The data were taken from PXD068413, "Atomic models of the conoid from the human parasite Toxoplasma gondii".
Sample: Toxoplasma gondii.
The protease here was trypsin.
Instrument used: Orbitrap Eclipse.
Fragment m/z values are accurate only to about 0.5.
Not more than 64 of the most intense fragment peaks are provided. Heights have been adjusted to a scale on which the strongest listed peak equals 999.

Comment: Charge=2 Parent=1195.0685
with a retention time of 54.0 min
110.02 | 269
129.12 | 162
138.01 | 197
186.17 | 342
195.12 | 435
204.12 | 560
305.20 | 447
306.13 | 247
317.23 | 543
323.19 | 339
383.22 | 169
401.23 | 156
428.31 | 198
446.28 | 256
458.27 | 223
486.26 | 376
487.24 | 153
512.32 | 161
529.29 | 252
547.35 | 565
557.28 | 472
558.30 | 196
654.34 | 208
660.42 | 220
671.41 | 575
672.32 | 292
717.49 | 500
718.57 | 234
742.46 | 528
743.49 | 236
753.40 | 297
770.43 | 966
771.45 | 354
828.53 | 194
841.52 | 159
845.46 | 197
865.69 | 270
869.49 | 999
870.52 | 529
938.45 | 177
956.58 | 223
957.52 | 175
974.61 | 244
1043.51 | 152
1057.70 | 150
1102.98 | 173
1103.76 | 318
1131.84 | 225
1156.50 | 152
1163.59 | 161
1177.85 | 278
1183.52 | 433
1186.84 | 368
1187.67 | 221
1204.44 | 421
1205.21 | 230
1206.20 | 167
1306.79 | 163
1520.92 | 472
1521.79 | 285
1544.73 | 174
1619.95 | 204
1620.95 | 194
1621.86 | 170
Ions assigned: b8 = 869.49; b7 = 770.43; b6 = 671.41; y5 = 547.35; y2 = 204.12; y3 = 317.23; b8 iso1 = 870.52; a7 = 742.46; y7 = 717.49; y14 = 1520.92; b5 = 557.28; b3-H2O = 305.20; b2 = 195.12; b4 = 486.26; b7 iso1 = 771.45; y2-H2O = 186.17; b3 = 323.19; y10 = 1103.76; b7-NH3 = 753.40; b6 iso1 = 672.32; y14 iso1 = 1521.79; y4 = 446.28; a5 = 529.29; y9 = 974.61; y7 iso1 = 718.57; b9 or y9-H2O = 956.58; a4 = 458.27; y6 = 660.42; b6-NH3 = 654.34; y15 = 1619.95; y4-H2O = 428.31; y8 = 845.46; b5 iso1 = 558.30; y15 iso1 = 1620.95; y8-NH3 = 828.53; b9-H2O = 938.45; b14 = 1544.73; y1-H2O = 129.12; a8 = 841.52; b4 iso1 = 487.24; b10 = 1057.70
Top candidate: HGQYANVVSTNDEEQGLTELGK
Probability correct: 99%
Protein: Serine/threonine-protein phosphatase PGAM5, mitochondrial (TGME49_222910, S8GJQ9); Taxon: Toxoplasma gondii; Measured neutral mass: 2388.122 Da; Order not shown by the fragments: H1-G2, S9-T10, N11-D12, G21-K22